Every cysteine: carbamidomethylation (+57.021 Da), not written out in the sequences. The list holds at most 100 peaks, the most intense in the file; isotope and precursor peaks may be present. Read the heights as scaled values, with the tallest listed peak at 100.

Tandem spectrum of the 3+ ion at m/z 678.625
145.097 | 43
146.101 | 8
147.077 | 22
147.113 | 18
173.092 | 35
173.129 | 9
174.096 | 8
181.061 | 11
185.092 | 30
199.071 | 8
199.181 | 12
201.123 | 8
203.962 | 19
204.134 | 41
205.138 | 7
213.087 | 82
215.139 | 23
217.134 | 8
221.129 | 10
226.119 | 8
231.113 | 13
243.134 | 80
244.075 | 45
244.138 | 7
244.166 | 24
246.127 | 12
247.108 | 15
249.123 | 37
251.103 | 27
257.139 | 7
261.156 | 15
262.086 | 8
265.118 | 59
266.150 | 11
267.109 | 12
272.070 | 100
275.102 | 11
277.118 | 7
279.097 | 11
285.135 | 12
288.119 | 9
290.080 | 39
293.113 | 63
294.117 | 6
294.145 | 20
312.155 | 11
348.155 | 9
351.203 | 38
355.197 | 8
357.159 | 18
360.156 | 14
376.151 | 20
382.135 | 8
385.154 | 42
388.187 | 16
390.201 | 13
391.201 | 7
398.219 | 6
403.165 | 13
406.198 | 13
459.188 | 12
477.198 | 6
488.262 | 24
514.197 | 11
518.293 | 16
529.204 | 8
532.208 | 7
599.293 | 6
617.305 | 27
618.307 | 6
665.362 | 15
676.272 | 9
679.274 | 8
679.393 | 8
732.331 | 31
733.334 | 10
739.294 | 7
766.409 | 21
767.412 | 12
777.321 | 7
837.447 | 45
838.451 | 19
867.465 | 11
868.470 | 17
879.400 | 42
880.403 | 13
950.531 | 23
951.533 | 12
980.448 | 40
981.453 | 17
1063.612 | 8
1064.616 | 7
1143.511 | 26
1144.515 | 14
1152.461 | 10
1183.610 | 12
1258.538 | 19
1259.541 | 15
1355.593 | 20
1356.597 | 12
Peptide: ECLEFPDYTFDEHFGK, 99%
Modified residues: only the fixed ones | Formula: C93H124N20O30S | Calculated mass: 2032.8513 Da | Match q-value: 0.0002
Fragment matches: 147.113 y1, 204.134 y2, 351.203 y3, 488.262 y4, 617.305 y5, 732.331 y6, 879.400 y7, 980.448 y8, 1143.511 y9, 1258.538 y10, 1355.593 y11, 290.080 b2, 403.165 b3, 532.208 b4, 599.293 y5-H2O, 272.070 b2-H2O, 385.154 b3-H2O, 514.197 b4-H2O, 262.086 a2, 360.156 FPD internal, 376.151 PDY internal, 382.135 DEH internal, 390.201 LEF internal, 477.198 PDYT internal, 529.204 FDEH internal, 739.294 PDYTFD internal, 205.138 y2 isotope, 391.201 LEF internal isotope, 618.307 y5 isotope, 733.334 y6 isotope, 880.403 y7 isotope, 981.453 y8 isotope, 1144.515 y9 isotope, 1259.541 y10 isotope, 1356.597 y11 isotope

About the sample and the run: Protein cleavage by trypsin. The peptides were measured on Q Exactive.